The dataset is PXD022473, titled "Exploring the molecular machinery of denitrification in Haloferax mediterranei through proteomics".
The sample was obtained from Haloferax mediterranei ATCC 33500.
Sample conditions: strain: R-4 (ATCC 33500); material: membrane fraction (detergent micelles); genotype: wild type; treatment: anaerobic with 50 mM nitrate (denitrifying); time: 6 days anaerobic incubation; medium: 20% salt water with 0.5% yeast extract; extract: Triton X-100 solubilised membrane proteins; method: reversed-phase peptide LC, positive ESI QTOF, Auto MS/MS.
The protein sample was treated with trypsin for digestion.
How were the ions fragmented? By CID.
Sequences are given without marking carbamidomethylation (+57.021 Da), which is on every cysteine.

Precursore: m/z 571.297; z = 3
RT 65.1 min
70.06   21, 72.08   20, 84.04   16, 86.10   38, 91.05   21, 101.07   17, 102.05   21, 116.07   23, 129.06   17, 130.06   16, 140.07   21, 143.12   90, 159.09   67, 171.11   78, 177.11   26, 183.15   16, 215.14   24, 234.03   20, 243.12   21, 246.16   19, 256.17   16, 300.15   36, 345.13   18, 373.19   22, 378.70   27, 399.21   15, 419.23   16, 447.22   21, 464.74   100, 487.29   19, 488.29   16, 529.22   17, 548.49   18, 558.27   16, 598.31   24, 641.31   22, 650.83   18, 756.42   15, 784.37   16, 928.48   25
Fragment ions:
- y2 +AR, 246.16
- y4 +QI, 487.29
- y8, 928.48
- y8^2+, 464.74
- b2 +AV, 171.11
- b7, 598.31
- a2, 143.12
- AG internal, 129.06
- Imm-P, 70.06
- Imm-V, 72.08
- Imm-E-18, 84.04
- Imm-L/I, 86.10
- Imm-W, 159.09
What it could be:
- AVELAGGWPSQEQIAR, probability 90%
Elemental formula: C75H118N22O24; Monoisotopic mass: 1710.8689 Da; Intensity explained: 50%; Cleavages seen: 5 of 15; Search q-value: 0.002; Species: Haloferax mediterranei; Observed mass: 1710.869 Da; Residues the ladder does not order: A1-V2, E3-G7, P9-E12, Q13-I14, A15-R16